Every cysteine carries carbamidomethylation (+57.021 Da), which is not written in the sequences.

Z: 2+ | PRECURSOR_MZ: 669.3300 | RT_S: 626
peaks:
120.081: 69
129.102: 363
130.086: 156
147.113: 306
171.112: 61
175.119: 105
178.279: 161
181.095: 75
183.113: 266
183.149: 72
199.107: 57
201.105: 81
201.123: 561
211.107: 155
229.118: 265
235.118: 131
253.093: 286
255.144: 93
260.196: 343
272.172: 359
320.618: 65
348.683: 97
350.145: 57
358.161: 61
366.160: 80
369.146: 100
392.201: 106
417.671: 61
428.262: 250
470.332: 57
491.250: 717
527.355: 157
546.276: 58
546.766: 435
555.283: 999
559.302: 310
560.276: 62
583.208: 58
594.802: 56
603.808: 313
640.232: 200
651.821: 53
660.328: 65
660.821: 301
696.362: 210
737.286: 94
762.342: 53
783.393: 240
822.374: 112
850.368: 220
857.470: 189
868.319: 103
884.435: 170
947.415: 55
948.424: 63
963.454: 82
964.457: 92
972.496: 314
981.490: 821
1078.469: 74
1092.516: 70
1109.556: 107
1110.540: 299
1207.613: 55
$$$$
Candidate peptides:
- MPHDSNEGPILK: 0.99
PTMs: none | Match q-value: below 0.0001 | Protein's organism: Mus musculus | Measured neutral mass: 1336.645 Da
What each peak is: y1-H2O 129.102, y1-NH3 130.086, y1 147.113, a2 201.105, y2 260.196, PHD internal 350.145, b3 366.160, y4 470.332, y5 527.355, y10-H2O^2 546.276, y10-NH3^2 546.766, y10^2 555.283, y11-H2O^2 594.802, y11^2 603.808, parent-H2O^2 660.328, parent-NH3^2 660.821, y8 857.470, b8 868.319, y9 972.496, b10 1078.469, y10 1109.556

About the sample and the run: Taxon: Mus musculus. The study asks how the NMD endonuclease SMG6 acts in male germ cells and whether it links to the chromatoid body and the piRNA pathway. Testis lysates from adult mice were immunoprecipitated with anti-SMG6, anti-SMG7 or rabbit IgG control, and the bound proteins were identified by mass spectrometry. Recorded for this sample: material: chromatoid body from testis; genotype: Smg6 germ-cell conditional knockout (Ngn3-Cre); extract: DDX4 immunoprecipitation (chromatoid body isolation). Peptides were produced with trypsin as the protease. Fragmentation was carried out by HCD, with LTQ Orbitrap Elite as the instrument.